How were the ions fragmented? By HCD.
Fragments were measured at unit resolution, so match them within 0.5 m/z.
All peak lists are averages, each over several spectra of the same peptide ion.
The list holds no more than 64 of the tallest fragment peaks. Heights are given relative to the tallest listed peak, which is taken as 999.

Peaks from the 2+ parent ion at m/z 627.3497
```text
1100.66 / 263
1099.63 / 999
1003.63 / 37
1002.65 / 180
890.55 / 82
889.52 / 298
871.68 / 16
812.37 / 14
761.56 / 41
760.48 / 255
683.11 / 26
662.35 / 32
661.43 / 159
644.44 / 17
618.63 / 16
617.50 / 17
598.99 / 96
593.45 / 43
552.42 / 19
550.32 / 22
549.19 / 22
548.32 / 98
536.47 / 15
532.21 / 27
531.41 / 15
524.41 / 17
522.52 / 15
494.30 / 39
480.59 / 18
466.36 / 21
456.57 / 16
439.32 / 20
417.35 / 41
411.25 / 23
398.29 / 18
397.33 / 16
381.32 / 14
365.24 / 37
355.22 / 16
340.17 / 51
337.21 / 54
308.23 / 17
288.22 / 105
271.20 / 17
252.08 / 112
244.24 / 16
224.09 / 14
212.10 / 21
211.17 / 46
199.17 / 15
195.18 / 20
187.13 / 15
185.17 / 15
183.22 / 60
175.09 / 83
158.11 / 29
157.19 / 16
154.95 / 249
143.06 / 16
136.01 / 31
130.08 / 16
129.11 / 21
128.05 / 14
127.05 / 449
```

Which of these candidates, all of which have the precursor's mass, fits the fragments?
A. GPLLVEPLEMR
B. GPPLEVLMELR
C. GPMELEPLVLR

GPPLEVLMELR (B).

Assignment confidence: confident, 99%
Peak identities:
mz,ion
175.09,y1
288.22,y2
417.35,y3
548.32,y4
661.43,y5
760.48,y6
889.52,y7
1002.65,y8
1099.63,y9
550.32,y9^2
598.99,y10^2
154.95,b2
252.08,b3
365.24,b4
494.30,b5
593.45,b6
158.11,y1-17
127.05,a2
337.21,a4
466.36,a5
549.19,y4+i
662.35,y5+i
761.56,y6+i
890.55,y7+i
1003.63,y8+i
1100.66,y9+i